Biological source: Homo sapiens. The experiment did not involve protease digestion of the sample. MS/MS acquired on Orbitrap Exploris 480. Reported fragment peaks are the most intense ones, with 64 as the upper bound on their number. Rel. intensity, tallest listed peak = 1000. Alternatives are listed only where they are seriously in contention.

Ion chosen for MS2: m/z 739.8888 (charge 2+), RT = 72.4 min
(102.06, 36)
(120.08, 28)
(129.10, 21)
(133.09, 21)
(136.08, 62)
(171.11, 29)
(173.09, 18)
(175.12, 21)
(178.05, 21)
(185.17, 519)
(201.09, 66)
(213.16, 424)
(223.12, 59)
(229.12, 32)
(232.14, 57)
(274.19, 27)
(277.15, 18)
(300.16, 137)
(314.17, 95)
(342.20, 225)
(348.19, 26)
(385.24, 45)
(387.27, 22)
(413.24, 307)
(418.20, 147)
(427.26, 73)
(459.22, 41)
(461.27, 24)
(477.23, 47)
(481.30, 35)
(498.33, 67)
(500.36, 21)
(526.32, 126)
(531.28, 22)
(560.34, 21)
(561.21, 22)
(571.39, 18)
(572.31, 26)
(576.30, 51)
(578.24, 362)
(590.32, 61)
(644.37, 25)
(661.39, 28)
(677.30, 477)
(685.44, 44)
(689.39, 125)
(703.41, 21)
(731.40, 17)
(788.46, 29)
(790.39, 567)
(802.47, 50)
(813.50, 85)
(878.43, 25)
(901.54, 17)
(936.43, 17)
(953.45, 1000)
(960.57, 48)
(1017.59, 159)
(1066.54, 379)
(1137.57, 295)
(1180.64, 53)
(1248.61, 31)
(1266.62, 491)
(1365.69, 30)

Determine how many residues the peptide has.
13 amino acid residues.

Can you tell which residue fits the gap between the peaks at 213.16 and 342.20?
The gap is 129.04, which matches glutamate (E), residue mass 129.04.

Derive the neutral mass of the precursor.
Mass (neutral) 1477.763 Da, computed as (m/z − 1.00728) × 2.

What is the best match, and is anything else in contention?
{"LVEALYLVC(cam)GERG": 0.99}

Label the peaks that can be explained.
[(953.45, "y8"), (790.39, "y7"), (185.17, "a2"), (1266.62, "y11"), (677.30, "y6"), (213.16, "b2"), (1066.54, "y9"), (578.24, "y5"), (413.24, "b4"), (1137.57, "y10"), (342.20, "b3"), (418.20, "y4"), (300.16, "internal-VEA"), (526.32, "b5"), (689.39, "b6"), (314.17, "internal-EAL"), (498.33, "a5"), (201.09, "internal-EA"), (136.08, "imm. Y"), (232.14, "y2"), (802.47, "b7"), (477.23, "y8(2+)"), (385.24, "a4"), (102.06, "imm. E"), (229.12, "internal-VE"), (1248.61, "y11-H2O"), (1365.69, "y12"), (348.19, "internal-ALY"), (461.27, "internal-ALYL"), (561.21, "y5-NH3"), (277.15, "internal-LY"), (173.09, "internal-EA-CO"), (901.54, "b8"), (936.43, "y8-NH3")]

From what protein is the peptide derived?
Insulin, isoform 2 (INS-IGF2, F8WCM5), residues 35 to 47 (shared; other genes: 1).

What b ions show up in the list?
b2, b3, b4, b5, b6, b7 and b8.

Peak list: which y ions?
y2, y4, y5, y6, y7, y8, y9, y10, y11 and y12.

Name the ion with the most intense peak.
The peak at m/z 953.45 is the ion y8, which here means the last 8 residues (YLVCGERG), charge 1+.